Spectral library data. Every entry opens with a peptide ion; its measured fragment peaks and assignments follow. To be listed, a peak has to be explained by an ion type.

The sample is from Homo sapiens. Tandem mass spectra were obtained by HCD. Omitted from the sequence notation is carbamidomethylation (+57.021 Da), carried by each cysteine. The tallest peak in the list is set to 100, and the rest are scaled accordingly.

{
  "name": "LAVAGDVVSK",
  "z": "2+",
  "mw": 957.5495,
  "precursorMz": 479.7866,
  "peaks": [
  {"moz": 129.10, "h": 7, "assignment": "y1-H2O"},
  {"moz": 143.12, "h": 19, "assignment": "internal AV-CO"},
  {"moz": 147.11, "h": 7, "assignment": "y1"},
  {"moz": 157.13, "h": 62, "assignment": "a2"},
  {"moz": 171.11, "h": 19, "assignment": "internal AV"},
  {"moz": 185.13, "h": 85, "assignment": "b2"},
  {"moz": 216.14, "h": 4, "assignment": "y2-H2O"},
  {"moz": 234.15, "h": 20, "assignment": "y2"},
  {"moz": 244.10, "h": 6, "assignment": "internal AGD"},
  {"moz": 272.13, "h": 6, "assignment": "internal GDV"},
  {"moz": 284.20, "h": 21, "assignment": "b3"},
  {"moz": 333.22, "h": 18, "assignment": "y3"},
  {"moz": 343.16, "h": 16, "assignment": "internal VAGD"},
  {"moz": 371.20, "h": 3, "assignment": "internal GDVV"},
  {"moz": 387.73, "h": 7, "assignment": "y8 2+"},
  {"moz": 414.24, "h": 7, "assignment": "y9-H2O 2+"},
  {"moz": 432.29, "h": 15, "assignment": "y4"},
  {"moz": 547.31, "h": 4, "assignment": "y5"},
  {"moz": 604.33, "h": 62, "assignment": "y6"},
  {"moz": 675.37, "h": 100, "assignment": "y7"},
  {"moz": 774.44, "h": 77, "assignment": "y8"},
  {"moz": 845.48, "h": 30, "assignment": "y9"}
]
}
Match confidence: 0.99